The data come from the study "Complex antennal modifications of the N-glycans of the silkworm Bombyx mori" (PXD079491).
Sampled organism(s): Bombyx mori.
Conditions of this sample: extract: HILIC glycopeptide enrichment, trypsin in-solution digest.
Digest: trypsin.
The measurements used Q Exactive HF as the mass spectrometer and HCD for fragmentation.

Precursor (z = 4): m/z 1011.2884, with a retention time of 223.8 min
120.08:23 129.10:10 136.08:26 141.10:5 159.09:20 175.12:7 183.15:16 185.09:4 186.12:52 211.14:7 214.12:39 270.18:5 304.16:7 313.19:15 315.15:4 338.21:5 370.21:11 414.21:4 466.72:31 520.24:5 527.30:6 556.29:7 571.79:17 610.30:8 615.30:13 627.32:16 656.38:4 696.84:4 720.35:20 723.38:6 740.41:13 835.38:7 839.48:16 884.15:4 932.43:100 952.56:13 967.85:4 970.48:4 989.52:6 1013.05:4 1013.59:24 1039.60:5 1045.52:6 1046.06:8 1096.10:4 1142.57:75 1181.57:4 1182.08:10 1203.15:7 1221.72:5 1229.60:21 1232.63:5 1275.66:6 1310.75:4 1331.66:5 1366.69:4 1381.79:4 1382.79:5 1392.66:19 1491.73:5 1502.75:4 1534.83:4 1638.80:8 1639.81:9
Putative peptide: (+57.02)-GVVGWALVLSSLAAWIYMAMKVFVYSPIPDSLSEER
Conf.: 75%
Close rivals: none close
Peak assignments: 175.12 y(1), 304.16 y(2), 520.24 y(4), 720.35 y(6), 835.38 y(7), 932.43 y(8), 466.72 y(8)²⁺, 1045.52 y(9), 1142.57 y(10), 571.79 y(10)²⁺, 1229.60 y(11), 615.30 y(11)²⁺, 1392.66 y(12), 696.84 y(12)²⁺, 1491.73 y(13), 1638.80 y(14), 1181.57 y(20)²⁺, 1366.69 y(23)²⁺, 214.12 b(2), 313.19 b(3), 370.21 b(4), 556.29 b(5), 627.32 b(6), 740.41 b(7), 839.48 b(8), 952.56 b(9), 1039.60 b(10), 1310.75 b(13), 1381.79 b(14), 186.12 a(2), 183.15 int PI-CO, 185.09 int SP, 211.14 int PI, 315.15 int GWA, 414.21 int VGWA, 120.08 Imm-F, 136.08 Imm-Y, 159.09 Imm-W, 1182.08 y(20)²⁺ 13C, 1382.79 b(14) 13C, 1639.81 y(14) 13C